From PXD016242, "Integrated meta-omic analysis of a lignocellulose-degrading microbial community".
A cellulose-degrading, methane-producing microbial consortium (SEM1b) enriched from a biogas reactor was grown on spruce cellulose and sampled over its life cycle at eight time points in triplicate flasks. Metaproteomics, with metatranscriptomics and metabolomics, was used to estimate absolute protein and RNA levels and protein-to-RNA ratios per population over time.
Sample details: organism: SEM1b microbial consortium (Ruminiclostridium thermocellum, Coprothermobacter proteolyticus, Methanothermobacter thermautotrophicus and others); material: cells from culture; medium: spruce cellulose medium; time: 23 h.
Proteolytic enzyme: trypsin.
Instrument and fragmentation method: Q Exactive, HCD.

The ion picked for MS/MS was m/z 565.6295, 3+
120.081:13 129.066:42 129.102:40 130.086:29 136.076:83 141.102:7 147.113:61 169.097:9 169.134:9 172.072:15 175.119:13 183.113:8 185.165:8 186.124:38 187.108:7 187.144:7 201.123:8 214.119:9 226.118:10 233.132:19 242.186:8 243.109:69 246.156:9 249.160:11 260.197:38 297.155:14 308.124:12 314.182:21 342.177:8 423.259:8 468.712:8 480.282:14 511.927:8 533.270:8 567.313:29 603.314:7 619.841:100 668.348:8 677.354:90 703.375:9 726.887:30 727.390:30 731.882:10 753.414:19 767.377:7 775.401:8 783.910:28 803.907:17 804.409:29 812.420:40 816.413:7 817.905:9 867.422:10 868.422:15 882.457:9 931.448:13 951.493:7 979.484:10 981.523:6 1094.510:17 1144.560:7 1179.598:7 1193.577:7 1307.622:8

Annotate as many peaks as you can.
[(147.113, "y1"), (260.197, "y2"), (423.259, "y3"), (480.282, "y4"), (567.313, "y5"), (753.414, "y7"), (882.457, "y8"), (981.523, "y9"), (619.841, "y11++"), (677.354, "y12++"), (726.887, "y13++"), (783.910, "y14++"), (812.420, "y15++"), (129.066, "b2"), (243.109, "b3"), (342.177, "b4"), (129.102, "y1-H2O"), (130.086, "y1-NH3"), (242.186, "y2-H2O"), (668.348, "y12-H2O++"), (775.401, "y14-NH3++"), (803.907, "y15-NH3++"), (314.182, "a4"), (169.097, "int(SV-H2O)"), (172.072, "int(GN)"), (186.124, "int(NV-CO)"), (187.108, "int(SV)"), (214.119, "int(NV)"), (308.124, "int(SGY)"), (136.076, "Y immonium"), (727.390, "y13++ M+1"), (804.409, "y15-NH3++ M+1")]

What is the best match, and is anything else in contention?
AGNVDTRVESVSGYIK
P(correct): 99%
Close rivals: -

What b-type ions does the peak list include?
b2, b3 and b4.

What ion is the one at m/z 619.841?
m/z 619.841 is y11++: the last 11 residues (TRVESVSGYIK), charge 2+.

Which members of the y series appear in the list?
y1, y2, y3, y4, y5, y7, y8, y9, y11, y12, y13, y14 and y15.

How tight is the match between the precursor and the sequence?
The calculated m/z comes out at 565.6284, for an error of +1.9 ppm.